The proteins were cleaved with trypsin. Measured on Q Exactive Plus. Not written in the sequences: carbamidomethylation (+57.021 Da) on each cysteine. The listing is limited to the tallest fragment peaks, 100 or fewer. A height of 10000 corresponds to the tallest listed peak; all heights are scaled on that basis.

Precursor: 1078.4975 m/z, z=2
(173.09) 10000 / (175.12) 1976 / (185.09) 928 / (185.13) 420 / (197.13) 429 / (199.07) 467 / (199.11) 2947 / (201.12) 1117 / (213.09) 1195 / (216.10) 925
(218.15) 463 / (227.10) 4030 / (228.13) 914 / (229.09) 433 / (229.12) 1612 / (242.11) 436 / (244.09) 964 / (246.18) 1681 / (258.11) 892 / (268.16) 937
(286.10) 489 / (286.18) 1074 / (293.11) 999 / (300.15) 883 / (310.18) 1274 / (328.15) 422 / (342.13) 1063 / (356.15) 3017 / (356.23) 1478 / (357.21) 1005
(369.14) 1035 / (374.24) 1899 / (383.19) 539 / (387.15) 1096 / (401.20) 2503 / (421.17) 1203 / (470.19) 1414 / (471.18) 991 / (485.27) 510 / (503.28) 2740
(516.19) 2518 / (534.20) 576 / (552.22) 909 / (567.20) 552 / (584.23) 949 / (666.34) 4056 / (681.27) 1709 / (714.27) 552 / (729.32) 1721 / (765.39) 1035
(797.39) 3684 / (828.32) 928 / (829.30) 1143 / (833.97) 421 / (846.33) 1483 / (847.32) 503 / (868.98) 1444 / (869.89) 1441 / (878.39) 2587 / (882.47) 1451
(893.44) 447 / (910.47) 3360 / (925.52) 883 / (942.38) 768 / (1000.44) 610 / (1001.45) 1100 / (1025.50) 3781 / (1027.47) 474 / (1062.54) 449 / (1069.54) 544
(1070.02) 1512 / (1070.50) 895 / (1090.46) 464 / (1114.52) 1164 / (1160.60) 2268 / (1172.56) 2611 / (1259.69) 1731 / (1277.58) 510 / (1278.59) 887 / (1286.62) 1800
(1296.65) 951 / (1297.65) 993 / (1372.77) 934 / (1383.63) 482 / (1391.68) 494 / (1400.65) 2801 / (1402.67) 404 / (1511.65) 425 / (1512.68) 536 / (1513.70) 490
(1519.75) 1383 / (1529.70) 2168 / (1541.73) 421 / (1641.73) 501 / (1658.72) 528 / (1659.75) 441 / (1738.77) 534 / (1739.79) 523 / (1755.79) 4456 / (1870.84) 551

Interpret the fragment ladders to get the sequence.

The precursor at m/z 1078.4975, charge 2+, has a neutral mass of 2154.980 Da.

y series, read from the C-terminus, beginning at water plus a proton (19.018):
y2 246.18: +227.16 = a gap consistent with K + V
y3 374.24: +128.06 = Q
y4 503.28: +129.04 = E
y5 666.34: +163.06 = Y
y6 797.39: +131.05 = M
y7 910.47: +113.08 = L/I
y8 1025.50: +115.03 = D
y9 1172.56: +147.06 = F
y10 1286.62: +114.06 = N
y11 1400.65: +114.03 = N
y12 1529.70: +129.05 = E
y13 1658.72: +129.02 = E
y14 1755.79: +97.07 = P
Gap from the last y ion to MH+: 400.20 = an open gap

b ladder as read from the N-terminus, with a proton (1.007) as the base:
b2 173.09: +172.08 = a gap consistent with A + T
b3 286.18: +113.09 = L/I
b4 401.20: +115.02 = D

Reading, N- to C-terminus: [172.08]LDPEENNFDLMYEQ[227.16] (unresolved stretches are given as masses). Leu and Ile weigh the same, so both are written L.

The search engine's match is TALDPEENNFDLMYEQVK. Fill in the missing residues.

TA accounts for the 172.08 gap (calc. 172.085).
VK accounts for the 227.16 gap (calc. 227.163).
Its calculated mass is 2154.978 Da, and the precursor gives 2154.980.

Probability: 0.99
Peak labels:
* 173.09 = b2
* 185.09 = int(DP-CO)
* 185.13 = int(AL)
* 199.11 = int(PE-CO)
* 201.12 = int(LD-CO)
* 213.09 = int(DP)
* 216.10 = int(EN-CO)
* 227.10 = int(PE)
* 228.13 = int(QV)
* 229.09 = int(NN)
* 229.12 = int(LD)
* 244.09 = int(EN)
* 246.18 = y2
* 258.11 = int(EQ)
* 268.16 = b3-H2O
* 286.18 = b3
* 293.11 = int(YE)
* 300.15 = int(ALD)
* 342.13 = int(DPE)
* 356.15 = int(PEE)
* 356.23 = y3-H2O
* 357.21 = y3-NH3
* 374.24 = y3
* 383.19 = b4-H2O
* 401.20 = b4
* 421.17 = int(YEQ)
* 470.19 = int(PEEN)
* 485.27 = y4-H2O
* 503.28 = y4
* 552.22 = int(MYEQ)
* 584.23 = int(PEENN)
* 666.34 = y5
* 797.39 = y6
* 869.89 = y14-NH3^2
* 878.39 = y14^2
* 893.44 = y7-NH3
* 910.47 = y7
* 1025.50 = y8
* 1172.56 = y9
* 1286.62 = y10
* 1383.63 = y11-NH3
* 1400.65 = y11
* 1512.68 = y12-NH3
* 1529.70 = y12
* 1641.73 = y13-NH3
* 1658.72 = y13
* 1738.77 = y14-NH3
* 1755.79 = y14